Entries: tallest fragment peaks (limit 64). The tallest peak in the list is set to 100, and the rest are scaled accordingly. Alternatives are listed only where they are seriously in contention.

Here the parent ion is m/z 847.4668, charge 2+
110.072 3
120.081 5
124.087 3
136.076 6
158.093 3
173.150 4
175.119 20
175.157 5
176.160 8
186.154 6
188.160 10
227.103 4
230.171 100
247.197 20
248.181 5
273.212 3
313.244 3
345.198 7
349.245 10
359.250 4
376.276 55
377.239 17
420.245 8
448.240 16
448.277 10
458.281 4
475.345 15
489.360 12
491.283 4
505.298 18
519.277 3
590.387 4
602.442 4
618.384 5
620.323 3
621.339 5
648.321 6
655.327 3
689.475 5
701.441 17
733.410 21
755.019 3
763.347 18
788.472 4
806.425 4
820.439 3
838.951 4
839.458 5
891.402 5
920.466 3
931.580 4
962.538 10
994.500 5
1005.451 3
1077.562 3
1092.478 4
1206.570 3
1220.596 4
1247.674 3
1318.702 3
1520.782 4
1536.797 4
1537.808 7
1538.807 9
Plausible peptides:
1) [TMT6plex]-W[Dioxidation]AEDQNSLLK[TMT6plex], probability 0.90
Modifications: a TMT 6/10/11-plex tag on the N-terminus, dioxidation on W1 and a TMT 6/10/11-plex tag on K10
Elemental formula: C69[13C]8H122N16[15N]2O24
Theoretical neutral mass: 1692.9088 Da
Precursor error: +6.0 ppm
Precursor neutral mass: 1692.919 Da
Identified fragments: 230.171 tag ion, 359.250 y1-NH3, 376.276 y1, 420.245 a1, 448.240 b1, 489.360 y2, 491.283 a2, 519.277 b2, 602.442 y3, 620.323 a3, 648.321 b3, 689.475 y4, 763.347 b4, 838.951 prec-NH3^2, 839.458 prec-NH3^2 M+1, 891.402 b5, 931.580 y6, 1005.451 b6, 1092.478 b7

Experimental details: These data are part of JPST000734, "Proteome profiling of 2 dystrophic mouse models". Organism: Mus musculus. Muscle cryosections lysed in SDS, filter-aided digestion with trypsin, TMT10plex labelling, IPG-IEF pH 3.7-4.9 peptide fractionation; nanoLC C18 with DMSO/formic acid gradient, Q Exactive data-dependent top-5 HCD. The sample: strain: C57BL/6 background; material: tibialis anterior muscle; health: mixed: healthy and Duchenne muscular dystrophy models; multiplexed genotypes: wild type, mdx, mdx52 (3 mice each); fraction: IEF fraction 36. Proteolysis was carried out with trypsin. For these measurements the instrument was Q Exactive and fragmentation was done by HCD.